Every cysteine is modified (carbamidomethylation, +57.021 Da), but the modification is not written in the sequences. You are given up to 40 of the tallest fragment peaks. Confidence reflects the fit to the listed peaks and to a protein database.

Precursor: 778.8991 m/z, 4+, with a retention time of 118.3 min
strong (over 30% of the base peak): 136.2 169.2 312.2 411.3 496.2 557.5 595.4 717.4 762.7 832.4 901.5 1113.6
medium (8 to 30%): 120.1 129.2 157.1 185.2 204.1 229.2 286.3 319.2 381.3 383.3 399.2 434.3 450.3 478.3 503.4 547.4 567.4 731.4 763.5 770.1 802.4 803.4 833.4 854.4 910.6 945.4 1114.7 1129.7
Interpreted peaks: a2 or y1-H2O at 129.2; imm Y at 136.2; b2 at 157.1; y2 at 204.1; y3 at 319.2; y4 at 434.3; y5 at 547.4; y11 2+ at 557.5; y7 at 717.4; b7 at 731.4; y15 2+ at 762.7; b8 at 802.4; b8 13C at 803.4; y8 at 832.4; y8 13C at 833.4; y17 2+ at 854.4; b9 at 901.5; y9 at 945.4; y11 at 1113.6; y11 13C at 1114.7; b11 at 1129.7
Candidate: GVQAM(+15.99)LDAVIDYLPSPVDVPAIN(+0.98)GILDDGK
Reliability: confident, 99%
Modifications: oxidation on M5 and deamidation on N23
Elemental formula: C138H222N32O47S
Monoisotopic mass: 3111.5686 Da
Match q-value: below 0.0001

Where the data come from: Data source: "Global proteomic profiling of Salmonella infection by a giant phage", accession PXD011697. Conditions of this sample: organism: Salmonella enterica serovar Typhimurium; material: cells; medium: M9CA medium with glucose. Digest: trypsin. Instrument: Orbitrap Fusion Lumos. Fragment tolerance: 0.5 m/z.